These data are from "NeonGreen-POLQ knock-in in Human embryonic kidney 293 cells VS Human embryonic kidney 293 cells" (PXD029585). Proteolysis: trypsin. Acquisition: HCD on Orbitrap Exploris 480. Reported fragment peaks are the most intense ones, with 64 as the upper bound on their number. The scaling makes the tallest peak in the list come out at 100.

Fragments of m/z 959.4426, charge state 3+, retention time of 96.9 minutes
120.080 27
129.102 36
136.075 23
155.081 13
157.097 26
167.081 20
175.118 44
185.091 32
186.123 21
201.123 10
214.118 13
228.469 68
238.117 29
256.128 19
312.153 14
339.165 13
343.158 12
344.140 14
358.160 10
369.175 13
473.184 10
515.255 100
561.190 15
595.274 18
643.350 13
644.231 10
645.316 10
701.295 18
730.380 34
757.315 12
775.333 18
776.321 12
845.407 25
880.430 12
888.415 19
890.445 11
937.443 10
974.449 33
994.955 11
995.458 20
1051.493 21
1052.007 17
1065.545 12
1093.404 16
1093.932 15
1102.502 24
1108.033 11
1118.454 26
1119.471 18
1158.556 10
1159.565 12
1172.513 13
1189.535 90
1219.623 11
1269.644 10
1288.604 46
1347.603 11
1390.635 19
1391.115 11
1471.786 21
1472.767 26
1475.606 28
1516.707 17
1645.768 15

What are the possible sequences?
PSASCDTLLDDIEDIVSQEDSKPQDR - firm, 99%

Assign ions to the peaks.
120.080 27 unassigned
129.102 36 unassigned
136.075 23 unassigned
155.081 13 unassigned
157.097 26 a2
167.081 20 b2-H2O
175.118 44 y1
185.091 32 b2
186.123 21 unassigned
201.123 10 unassigned
214.118 13 unassigned
228.469 68 unassigned
238.117 29 b3-H2O
256.128 19 b3
312.153 14 unassigned
339.165 13 unassigned
343.158 12 b4
344.140 14 unassigned
358.160 10 int(DIE)
369.175 13 unassigned
473.184 10 int(DDIE)
515.255 100 y4
561.190 15 b6
595.274 18 y10²⁺
643.350 13 y5
644.231 10 b7-H2O
645.316 10 unassigned
701.295 18 unassigned
730.380 34 y6
757.315 12 b8-H2O
775.333 18 b8
776.321 12 unassigned
845.407 25 y7
880.430 12 unassigned
888.415 19 b9
890.445 11 unassigned
937.443 10 y16²⁺
974.449 33 y8
994.955 11 y17²⁺
995.458 20 y17²⁺ isotope
1051.493 21 y18²⁺
1052.007 17 unassigned
1065.545 12 unassigned
1093.404 16 unassigned
1093.932 15 unassigned
1102.502 24 y9
1108.033 11 y19²⁺
1118.454 26 b11
1119.471 18 unassigned
1158.556 10 y20²⁺
1159.565 12 unassigned
1172.513 13 y10-NH3
1189.535 90 y10
1219.623 11 unassigned
1269.644 10 unassigned
1288.604 46 y11
1347.603 11 unassigned
1390.635 19 unassigned
1391.115 11 unassigned
1471.786 21 unassigned
1472.767 26 unassigned
1475.606 28 b14
1516.707 17 y13
1645.768 15 y14